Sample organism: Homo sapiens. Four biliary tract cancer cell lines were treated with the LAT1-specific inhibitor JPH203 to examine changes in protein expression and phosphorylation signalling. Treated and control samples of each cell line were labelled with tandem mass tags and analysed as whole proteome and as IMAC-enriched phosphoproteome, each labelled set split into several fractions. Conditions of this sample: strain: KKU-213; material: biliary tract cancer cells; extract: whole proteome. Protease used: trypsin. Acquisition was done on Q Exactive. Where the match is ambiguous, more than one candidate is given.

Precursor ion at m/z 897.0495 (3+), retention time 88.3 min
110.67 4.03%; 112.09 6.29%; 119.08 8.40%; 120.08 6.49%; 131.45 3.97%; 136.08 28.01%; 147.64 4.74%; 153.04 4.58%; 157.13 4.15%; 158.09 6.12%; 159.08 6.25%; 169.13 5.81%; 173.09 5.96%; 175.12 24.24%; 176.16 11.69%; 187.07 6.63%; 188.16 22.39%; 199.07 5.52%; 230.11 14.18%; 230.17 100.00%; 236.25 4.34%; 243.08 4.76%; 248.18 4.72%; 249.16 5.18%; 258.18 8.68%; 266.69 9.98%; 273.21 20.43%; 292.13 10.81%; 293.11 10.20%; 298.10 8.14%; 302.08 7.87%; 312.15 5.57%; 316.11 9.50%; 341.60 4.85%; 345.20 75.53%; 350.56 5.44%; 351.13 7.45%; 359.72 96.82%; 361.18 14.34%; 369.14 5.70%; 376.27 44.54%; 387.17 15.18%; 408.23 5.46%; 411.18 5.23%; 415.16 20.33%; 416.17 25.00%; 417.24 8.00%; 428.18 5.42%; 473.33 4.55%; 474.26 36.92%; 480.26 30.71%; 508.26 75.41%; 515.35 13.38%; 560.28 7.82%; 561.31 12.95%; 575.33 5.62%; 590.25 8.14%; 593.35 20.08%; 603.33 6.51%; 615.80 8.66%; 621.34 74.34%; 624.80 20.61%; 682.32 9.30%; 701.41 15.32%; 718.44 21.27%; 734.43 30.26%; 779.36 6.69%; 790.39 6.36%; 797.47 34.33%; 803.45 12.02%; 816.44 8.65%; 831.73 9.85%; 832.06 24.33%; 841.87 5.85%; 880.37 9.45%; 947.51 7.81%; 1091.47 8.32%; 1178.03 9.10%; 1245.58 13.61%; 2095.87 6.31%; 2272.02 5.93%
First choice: [TMT6plex]-DYLLS[Phospho]ES[Phospho]EDEGDNDGERK[TMT6plex]
Reliability: secure
Modified residues: a TMT 6/10/11-plex tag on the N-terminus, phosphorylation on S5, phosphorylation on S7 and a TMT 6/10/11-plex tag on K18
Formula: C99[13C]8H169N25[15N]2O49P2
Share of listed intensity explained: 61%
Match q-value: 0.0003
Organism: Homo sapiens
Order not shown by the fragments: S5-E8, G11-D12, G15-E16
Peak identities: 376.27: y1 +K[TMT6plex], 266.69: y2++ +R, 718.44: y4 +GE, 359.72: y4++, 417.24: y5++ +D, 947.51: y6 +N, 474.26: y6++, 560.28: y8++ +GD, 624.80: y9++ +E, 682.32: y10++ +D, 345.20: b1 +[TMT6plex]-D, 508.26: b2 +Y, 621.34: b3 +L, 734.43: b4 +L, 515.35: y2-NH3, 258.18: y2-NH3++, 701.41: y4-NH3, 816.44: y5-NH3, 408.23: y5-H2O++, 615.80: y9-H2O++, 603.33: b3-H2O, 803.45: b5-H3PO4, 480.26: a2, 593.35: a3, 159.08: internal EG-CO, 187.07: internal EG, 112.09: R-NH3 immonium, 136.08: Y immonium, 230.17: whole tag